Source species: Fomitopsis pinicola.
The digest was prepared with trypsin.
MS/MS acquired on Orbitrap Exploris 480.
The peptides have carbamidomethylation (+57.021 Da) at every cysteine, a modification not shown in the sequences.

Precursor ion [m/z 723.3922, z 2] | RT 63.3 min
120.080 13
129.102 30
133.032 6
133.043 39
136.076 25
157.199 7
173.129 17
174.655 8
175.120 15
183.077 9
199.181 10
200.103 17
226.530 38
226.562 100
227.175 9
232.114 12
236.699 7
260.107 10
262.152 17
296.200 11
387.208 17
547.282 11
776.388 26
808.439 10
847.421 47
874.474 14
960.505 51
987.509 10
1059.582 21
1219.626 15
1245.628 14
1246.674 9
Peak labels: 133.043 = imm(C(cam)); 175.120 = y1; 199.181 = a2; 227.175 = b2; 387.208 = b3; 776.388 = y7; 847.421 = y8; 960.505 = y9; 1059.582 = y10; 1219.626 = y11
Ranking:
1. LLCVLASQTGLDR	almost certain, 99%
PTMs: only the fixed ones | Elemental formula: C61H108N18O20S | Theoretical neutral mass: 1444.7708 Da | Precursor mass error: -0.7 ppm | Explained intensity: 39% | Order not shown by the fragments: S7-D12